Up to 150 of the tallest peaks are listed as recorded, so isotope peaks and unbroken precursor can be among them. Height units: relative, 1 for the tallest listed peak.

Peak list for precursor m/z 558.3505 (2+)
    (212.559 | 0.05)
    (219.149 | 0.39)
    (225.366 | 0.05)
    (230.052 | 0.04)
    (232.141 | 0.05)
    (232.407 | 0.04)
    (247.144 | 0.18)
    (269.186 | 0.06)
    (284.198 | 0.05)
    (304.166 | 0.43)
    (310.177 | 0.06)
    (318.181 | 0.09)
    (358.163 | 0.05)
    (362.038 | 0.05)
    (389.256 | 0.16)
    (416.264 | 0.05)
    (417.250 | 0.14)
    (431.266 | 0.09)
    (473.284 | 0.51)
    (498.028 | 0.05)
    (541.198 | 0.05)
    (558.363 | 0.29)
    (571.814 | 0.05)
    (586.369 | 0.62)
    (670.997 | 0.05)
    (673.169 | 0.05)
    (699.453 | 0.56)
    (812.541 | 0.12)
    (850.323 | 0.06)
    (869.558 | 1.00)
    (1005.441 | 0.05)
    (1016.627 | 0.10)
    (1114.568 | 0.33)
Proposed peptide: VFGLILGALGR
Estimated confidence: 0.99
Elemental formula: C53H90N14O12
Mass error: +0.2 ppm
Matched intensity: 77%
Bonds covered: 8 of 10
From protein: 2-(3-amino-3-carboxypropyl)histidine synthase subunit 1 (DPH1, P40487)
Measured neutral mass: 1114.686 Da
Explained peaks: 219.149 -> a2, 232.141 -> y2, 247.144 -> b2, 284.198 -> GLI internal, 304.166 -> b3, 318.181 -> FGL internal, 389.256 -> a4, 416.264 -> y4, 417.250 -> b4, 431.266 -> FGLI internal, 473.284 -> y5, 586.369 -> y6, 699.453 -> y7, 812.541 -> y8, 869.558 -> y9, 1016.627 -> y10

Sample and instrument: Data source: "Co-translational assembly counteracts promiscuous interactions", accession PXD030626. The origin of the sample is Saccharomyces cerevisiae. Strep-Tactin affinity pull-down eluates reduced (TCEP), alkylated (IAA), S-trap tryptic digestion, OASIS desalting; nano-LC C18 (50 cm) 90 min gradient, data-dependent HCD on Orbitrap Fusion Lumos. Conditions of this sample: material: affinity pull-down eluate. Cleaved with trypsin. Data were collected on Orbitrap Fusion Lumos. The software merged each recognised isotope cluster into one peak at charge 1.